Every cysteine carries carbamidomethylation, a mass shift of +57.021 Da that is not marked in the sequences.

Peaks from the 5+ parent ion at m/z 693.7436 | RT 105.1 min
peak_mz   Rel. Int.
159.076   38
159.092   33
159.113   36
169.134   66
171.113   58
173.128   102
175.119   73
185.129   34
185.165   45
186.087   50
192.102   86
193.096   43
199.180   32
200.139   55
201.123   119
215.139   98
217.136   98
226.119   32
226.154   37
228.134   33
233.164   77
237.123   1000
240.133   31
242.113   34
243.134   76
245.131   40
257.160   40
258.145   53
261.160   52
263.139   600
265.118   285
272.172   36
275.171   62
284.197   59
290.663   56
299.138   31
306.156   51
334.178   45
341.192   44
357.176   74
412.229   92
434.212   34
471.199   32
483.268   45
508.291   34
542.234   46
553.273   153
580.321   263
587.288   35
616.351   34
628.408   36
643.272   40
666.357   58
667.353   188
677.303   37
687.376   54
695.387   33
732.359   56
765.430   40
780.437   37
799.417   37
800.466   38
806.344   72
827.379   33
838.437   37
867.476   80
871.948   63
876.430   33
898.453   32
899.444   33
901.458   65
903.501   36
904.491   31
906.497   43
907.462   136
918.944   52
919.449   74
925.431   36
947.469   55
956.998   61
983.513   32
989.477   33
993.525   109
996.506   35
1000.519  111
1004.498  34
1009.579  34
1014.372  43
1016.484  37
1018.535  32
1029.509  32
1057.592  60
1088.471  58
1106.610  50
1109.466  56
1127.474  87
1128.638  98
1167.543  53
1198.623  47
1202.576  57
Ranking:
#1 TYYTAGFHEPGAGLSVATNREVFESLSPAHQK | 90%
PTMs: none; Share of listed intensity explained: 39%; Backbone bonds with an ion: 13 of 31; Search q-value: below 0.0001; Residues the ladder does not order: T1-Y2, Y3-L14, T18-F23, Q31-K32
What each peak is: 186.087 = internal GAG | 226.119 = internal PGA | 237.123 = a2 | 257.160 = y2-H2O | 258.145 = y2-NH3 | 265.118 = b2 | 275.171 = y2 | 290.663 = y5²⁺ | 306.156 = internal PAH | 334.178 = y6²⁺ | 412.229 = y3 | 434.212 = internal PAHQ | 471.199 = internal GFHE | 483.268 = y4 | 580.321 = y5 | 667.353 = y6 | 780.437 = y7 | 867.476 = y8 | 871.948 = y15²⁺ | 898.453 = y16-H2O²⁺ | 907.462 = y16²⁺ | 956.998 = y17²⁺ | 996.506 = y9 | 1000.519 = y18²⁺

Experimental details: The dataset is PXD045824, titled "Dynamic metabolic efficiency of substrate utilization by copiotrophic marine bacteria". Organisms in this study: Alteromonas macleodii and Ruegeria pomeroyi DSS-3. Protein digestion was performed with trypsin. Run on Orbitrap Fusion.